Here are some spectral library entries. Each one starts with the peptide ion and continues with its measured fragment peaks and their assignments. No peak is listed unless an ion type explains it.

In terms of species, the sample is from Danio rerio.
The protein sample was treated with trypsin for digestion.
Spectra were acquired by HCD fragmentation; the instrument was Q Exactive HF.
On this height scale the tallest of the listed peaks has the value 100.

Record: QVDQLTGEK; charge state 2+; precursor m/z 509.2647
(147.113,12) y_1
(200.139,29) a_2
(210.124,5) b_2-18
(211.107,8) b_2-17
(228.133,4) b_2
(242.152,4) int QL
(244.093,12) int DQ
(258.145,3) y_2-18
(276.156,4) y_2
(325.153,4) b_3-18
(326.133,10) b_3-17
(329.180,4) y_6-18(2+)
(333.178,21) y_3
(343.160,7) b_3
(357.180,4) int DQL
(387.186,6) y_7-17(2+)
(434.225,36) y_4
(453.207,5) b_4-18
(454.190,13) b_4-17
(500.259,100) precursor-18(2+)
(529.292,3) y_5-18
(547.312,27) y_5
(566.292,4) b_5-18
(658.347,15) y_6-17
(675.368,9) y_6
(773.364,4) y_7-17
(790.392,47) y_7
(853.403,8) b_8-18
(889.463,6) y_8
Est. probability: 99%

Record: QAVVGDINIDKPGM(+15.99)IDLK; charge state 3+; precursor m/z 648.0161
(147.113,25) y_1
(172.109,28) a_2
(182.093,29) b_2-18
(200.103,42) b_2
(260.197,76) y_2
(282.145,26) b_3-17
(299.173,42) b_3
(400.183,19) int GDIN
(552.278,39) b_6-18
(642.014,96) precursor-18(3+)
(686.881,33) y_12(2+)
(725.421,25) y_7-64
(772.905,100) y_14(2+)
(779.408,20) b_8-18
(789.422,83) y_7
(822.435,62) y_15(2+)
(871.974,33) y_16(2+)
(907.488,48) y_17(2+)
(1032.539,24) y_9
Est. probability: 99%

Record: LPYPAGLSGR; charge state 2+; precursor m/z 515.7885
(175.119,13) y_1
(183.150,19) a_2
(211.144,24) b_2
(226.119,19) int PAG
(258.146,8) int GLS
(329.188,28) y_7(2+)
(339.203,7) int PAGL
(374.208,6) b_3
(459.245,12) y_9(2+)
(560.316,10) y_6
(657.366,100) y_7
(820.432,16) y_8
Est. probability: 99%

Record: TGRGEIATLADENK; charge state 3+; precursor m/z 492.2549
(261.155,42) y_2
(390.199,24) y_3
(501.241,36) b_5
(505.227,27) y_4
(576.265,100) y_5
(614.321,38) b_6
(685.358,58) b_7
(689.348,45) y_6
(768.401,48) b_8-18
(786.408,37) b_8
(790.395,32) y_7
Est. probability: 99%

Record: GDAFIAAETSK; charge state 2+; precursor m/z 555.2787
(147.113,16) y_1
(173.057,14) b_2
(185.128,9) int IA
(191.119,15) int AF-28
(201.088,19) int AE
(219.111,11) int AF
(234.144,14) y_2
(244.094,33) b_3
(335.191,17) y_3
(363.168,17) a_4
(391.162,11) b_4
(535.273,19) y_5
(606.308,100) y_6
(719.392,84) y_7
(866.452,13) y_8
Est. probability: 99%